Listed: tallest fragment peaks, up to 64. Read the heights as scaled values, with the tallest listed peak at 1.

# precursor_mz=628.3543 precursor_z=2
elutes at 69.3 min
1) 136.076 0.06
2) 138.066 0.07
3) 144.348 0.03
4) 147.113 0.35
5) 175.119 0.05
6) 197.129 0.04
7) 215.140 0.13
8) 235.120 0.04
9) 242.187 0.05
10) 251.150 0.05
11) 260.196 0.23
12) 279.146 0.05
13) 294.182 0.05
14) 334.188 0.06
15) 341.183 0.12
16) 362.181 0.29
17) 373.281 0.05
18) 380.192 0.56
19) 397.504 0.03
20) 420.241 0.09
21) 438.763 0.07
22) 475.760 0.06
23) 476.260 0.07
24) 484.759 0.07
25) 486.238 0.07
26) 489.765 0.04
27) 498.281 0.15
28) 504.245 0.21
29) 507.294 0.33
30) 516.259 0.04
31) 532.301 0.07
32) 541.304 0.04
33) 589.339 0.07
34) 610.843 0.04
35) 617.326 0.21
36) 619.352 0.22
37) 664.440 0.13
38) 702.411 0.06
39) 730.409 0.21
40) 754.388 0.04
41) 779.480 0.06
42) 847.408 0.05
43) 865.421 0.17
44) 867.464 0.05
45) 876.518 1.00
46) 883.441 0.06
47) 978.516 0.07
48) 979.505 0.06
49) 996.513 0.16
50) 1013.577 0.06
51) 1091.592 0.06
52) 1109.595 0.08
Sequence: ELHPDKYILK [99%]
Modified residues: none | Elemental formula: C59H94N14O16 | Precursor error: -2.5 ppm | Cleavages seen: 6 of 9 | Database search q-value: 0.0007 | Precursor neutral mass: 1254.694 Da | Peptide ends: one end was not made by the enzyme | Residues the ladder does not order: E1-L2, P4-D5, K6-Y7
Fragment matches: 136.08 -> imm(Y); 147.11 -> y(1); 215.14 -> a(2); 235.12 -> int HP; 242.19 -> y(2)-H2O; 251.15 -> int LH; 260.20 -> y(2); 341.18 -> int PDK; 362.18 -> b(3)-H2O; 373.28 -> y(3); 380.19 -> b(3); 438.76 -> y(7)++; 504.25 -> int PDKY; 507.29 -> y(8)++; 617.33 -> int PDKYI; 619.35 -> parent-H2O++; 664.44 -> y(5); 730.41 -> int PDKYIL; 865.42 -> b(7)-H2O; 876.52 -> y(7); 996.51 -> b(8); 1013.58 -> y(8); 1091.59 -> b(9)-H2O; 1109.60 -> b(9)

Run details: The sample was obtained from Mus musculus. The proteins had been digested by trypsin. Instrument used: Orbitrap Exploris 480. Fragmentation used: HCD.